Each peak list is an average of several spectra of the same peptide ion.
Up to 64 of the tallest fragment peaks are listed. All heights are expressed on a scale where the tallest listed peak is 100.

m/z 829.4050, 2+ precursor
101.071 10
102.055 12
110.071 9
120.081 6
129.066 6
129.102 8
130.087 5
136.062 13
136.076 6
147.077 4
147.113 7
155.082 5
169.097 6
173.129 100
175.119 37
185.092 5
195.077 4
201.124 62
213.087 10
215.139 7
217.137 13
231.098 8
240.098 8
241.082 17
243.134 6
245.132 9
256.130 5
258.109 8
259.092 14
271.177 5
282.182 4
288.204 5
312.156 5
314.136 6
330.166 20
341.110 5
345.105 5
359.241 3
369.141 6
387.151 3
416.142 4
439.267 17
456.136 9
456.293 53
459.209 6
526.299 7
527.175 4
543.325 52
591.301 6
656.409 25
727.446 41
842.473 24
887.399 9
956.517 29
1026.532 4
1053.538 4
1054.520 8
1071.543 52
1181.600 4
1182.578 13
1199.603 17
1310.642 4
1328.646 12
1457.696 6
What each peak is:
175.119	y1 +R
288.204	y2 +I
359.241	y3 +A
456.293	y4 +P
543.325	y5 +S
656.409	y6 +L
727.446	y7 +A
842.473	y8 +D
956.517	y9 +N
1071.543	y10 +N(+0.98)
1199.603	y11 +Q
1328.646	y12 +E
1457.696	y13 +E
201.124	b2 +SL
330.166	b3 +E
459.209	b4 +E
271.177	y2-NH3
439.267	y4-NH3
526.299	y5-NH3
1053.538	y10-H2O
1054.520	y10-NH3
1181.600	y11-H2O
1182.578	y11-NH3
591.301	y11-H2O++
1310.642	y12-H2O
312.156	b3-H2O
173.129	a2
169.097	int. PA
185.092	int. SP
215.139	int. LE-CO
231.098	int. EE-CO
240.098	int. EQ-H2O
241.082	int. EE-H2O
243.134	int. LE
256.130	int. SPA
258.109	int. EQ
259.092	int. EE
282.182	int. PAI
345.105	int. N(+0.98)ND
369.141	int. EEQ-H2O
387.151	int. EEQ
416.142	int. N(+0.98)NDA
101.071	imm Q
102.055	imm E
Peptide: SLEEQN(+0.98)NDALSPAIR (very high, 98%)
Formula: C68H112N20O28
Intensity explained: 84%
From protein: Dihydrolipoyllysine-residue succinyltransferase component of 2-oxoglutarate dehydrogenase complex (sucB, P0AFG6)
Species: Escherichia coli

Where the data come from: Species sampled: Escherichia coli. The technique used to fragment the peptides was HCD.